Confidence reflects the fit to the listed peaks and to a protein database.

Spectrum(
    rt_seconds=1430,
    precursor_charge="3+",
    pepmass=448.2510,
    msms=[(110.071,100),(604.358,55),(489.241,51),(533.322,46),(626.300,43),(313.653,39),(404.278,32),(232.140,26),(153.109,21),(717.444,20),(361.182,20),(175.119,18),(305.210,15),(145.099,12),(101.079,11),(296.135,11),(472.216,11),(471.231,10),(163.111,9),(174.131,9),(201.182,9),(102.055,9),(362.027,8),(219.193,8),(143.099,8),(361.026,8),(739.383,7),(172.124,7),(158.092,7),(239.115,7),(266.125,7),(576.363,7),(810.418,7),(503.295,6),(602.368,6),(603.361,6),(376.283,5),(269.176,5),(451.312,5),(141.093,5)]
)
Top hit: (itraq8)-VEALHQEGR
Probability: 0.99
Next best: none in contention
Modifications: an iTRAQ 8-plex tag on the N-terminus
Molecular formula: C50[13C]7H95N18[15N]O18
Precursor error: +0.3 ppm
Share of listed intensity explained: 77%
Bond coverage: 8 of 8
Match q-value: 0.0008
Neutral mass: 1341.731 Da
Stretches of unproven order: none
Annotated peaks:
- 102.055: imm E
- 110.071: imm H
- 158.092: y1-NH3
- 175.119: y1
- 232.140: y2
- 266.125: int. HQ
- 305.210: cleaved tag
- 313.653: y5 2+
- 361.182: y3
- 376.283: a1
- 404.278: b1
- 471.231: y4-H2O
- 472.216: y4-NH3
- 489.241: y4
- 533.322: b2
- 576.363: a3
- 604.358: b3
- 626.300: y5
- 717.444: b4
- 739.383: y6
- 810.418: y7

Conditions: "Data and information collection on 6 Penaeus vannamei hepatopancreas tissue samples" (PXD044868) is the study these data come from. In terms of species, the sample is from Penaeus vannamei. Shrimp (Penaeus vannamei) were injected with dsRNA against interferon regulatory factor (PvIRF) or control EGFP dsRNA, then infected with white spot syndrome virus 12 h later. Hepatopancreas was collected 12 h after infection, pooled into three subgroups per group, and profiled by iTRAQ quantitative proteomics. Sample conditions: material: hepatopancreas; treatment: white spot syndrome virus infection; time: 12 h post infection. Digestion: trypsin. Note that the instrument was Q Exactive HF.